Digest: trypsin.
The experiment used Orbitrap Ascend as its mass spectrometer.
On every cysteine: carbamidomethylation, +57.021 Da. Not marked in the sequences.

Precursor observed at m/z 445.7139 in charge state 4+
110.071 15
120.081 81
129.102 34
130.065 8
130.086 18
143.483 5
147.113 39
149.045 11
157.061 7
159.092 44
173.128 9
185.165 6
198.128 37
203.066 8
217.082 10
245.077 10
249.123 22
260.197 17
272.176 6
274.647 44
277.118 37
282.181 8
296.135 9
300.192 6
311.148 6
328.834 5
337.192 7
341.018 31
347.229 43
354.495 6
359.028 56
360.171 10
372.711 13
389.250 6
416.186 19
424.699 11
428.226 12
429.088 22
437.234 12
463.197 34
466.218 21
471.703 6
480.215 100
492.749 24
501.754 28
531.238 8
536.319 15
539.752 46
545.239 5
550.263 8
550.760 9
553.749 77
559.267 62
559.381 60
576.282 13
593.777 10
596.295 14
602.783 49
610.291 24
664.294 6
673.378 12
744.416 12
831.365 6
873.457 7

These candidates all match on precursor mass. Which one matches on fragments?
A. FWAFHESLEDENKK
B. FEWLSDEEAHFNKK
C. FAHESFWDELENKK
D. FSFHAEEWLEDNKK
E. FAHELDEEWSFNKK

B fits best.

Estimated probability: 99%
Peaks accounted for: 147.113 is y1, 389.250 is y3, 536.319 is y4, 673.378 is y5, 337.192 is y5^2+, 744.416 is y6, 372.711 is y6^2+, 873.457 is y7, 437.234 is y7^2+, 501.754 is y8^2+, 559.267 is y9^2+, 602.783 is y10^2+, 277.118 is b2, 463.197 is b3, 576.282 is b4, 129.102 is y1-H2O, 130.086 is y1-NH3, 428.226 is y7-H2O^2+, 492.749 is y8-H2O^2+, 550.263 is y9-H2O^2+, 593.777 is y10-H2O^2+, 249.123 is a2, 203.066 is int. SD, 217.082 is int. DE-CO, 245.077 is int. DE, 110.071 is imm(H), 120.081 is imm(F), 159.092 is imm(W), 550.760 is y9-H2O^2+ 13C